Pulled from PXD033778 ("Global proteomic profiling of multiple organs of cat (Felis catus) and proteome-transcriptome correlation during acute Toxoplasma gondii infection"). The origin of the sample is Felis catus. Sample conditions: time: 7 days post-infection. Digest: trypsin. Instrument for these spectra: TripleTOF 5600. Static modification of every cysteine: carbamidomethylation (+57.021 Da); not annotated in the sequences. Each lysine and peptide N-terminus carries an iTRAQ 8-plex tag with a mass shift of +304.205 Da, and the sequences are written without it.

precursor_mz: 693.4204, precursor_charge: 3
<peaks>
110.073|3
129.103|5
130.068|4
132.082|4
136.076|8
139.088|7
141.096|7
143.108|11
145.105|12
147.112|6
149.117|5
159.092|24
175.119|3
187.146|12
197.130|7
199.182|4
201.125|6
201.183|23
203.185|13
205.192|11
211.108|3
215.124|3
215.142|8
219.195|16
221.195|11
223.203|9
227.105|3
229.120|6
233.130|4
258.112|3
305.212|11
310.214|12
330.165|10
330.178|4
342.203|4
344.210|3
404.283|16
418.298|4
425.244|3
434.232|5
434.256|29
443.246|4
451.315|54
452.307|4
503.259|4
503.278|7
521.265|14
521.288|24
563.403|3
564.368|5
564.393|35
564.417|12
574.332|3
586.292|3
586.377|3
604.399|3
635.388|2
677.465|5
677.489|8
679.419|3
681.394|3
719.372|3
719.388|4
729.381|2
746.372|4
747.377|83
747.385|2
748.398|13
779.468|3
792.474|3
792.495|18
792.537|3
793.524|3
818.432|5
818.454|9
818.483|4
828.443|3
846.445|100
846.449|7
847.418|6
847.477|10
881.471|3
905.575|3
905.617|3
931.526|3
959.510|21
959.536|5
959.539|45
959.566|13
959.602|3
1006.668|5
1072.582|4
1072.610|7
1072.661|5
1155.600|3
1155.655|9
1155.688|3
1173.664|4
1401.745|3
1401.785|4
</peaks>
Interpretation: ESPEVLLTLDILK (confident, 99%)
PTMs: only the fixed ones
Chemical formula: C81[13C]14H164N20[15N]2O28
Monoisotopic mass: 2077.2496 Da
Error: -4.9 ppm
Protein: AAA+ ATPase domain-containing protein (DYNC1H1, A0ABI7XU61)
Position in protein: 293-305
Organism: Felis catus
Observed mass: 2077.239 Da
Order taken from the database: P3-E4, L9-D10
Assignments: 451.315 y(1) | 564.393 y(2) | 434.256 b(1) | 521.288 b(2) | 305.212 intact tag | 330.165 internal-TLD | 1155.655 b(8)-H2O | 818.454 a(5) | 677.489 y(3) | 1072.610 b(7) | 846.449 b(5) | 503.278 b(2)-H2O | 959.536 b(6) | 719.388 a(4) | 342.203 internal-EVL | 1173.664 b(8) | 1401.785 b(10) | 828.443 b(5)-H2O | 729.381 b(4)-H2O | 747.385 b(4)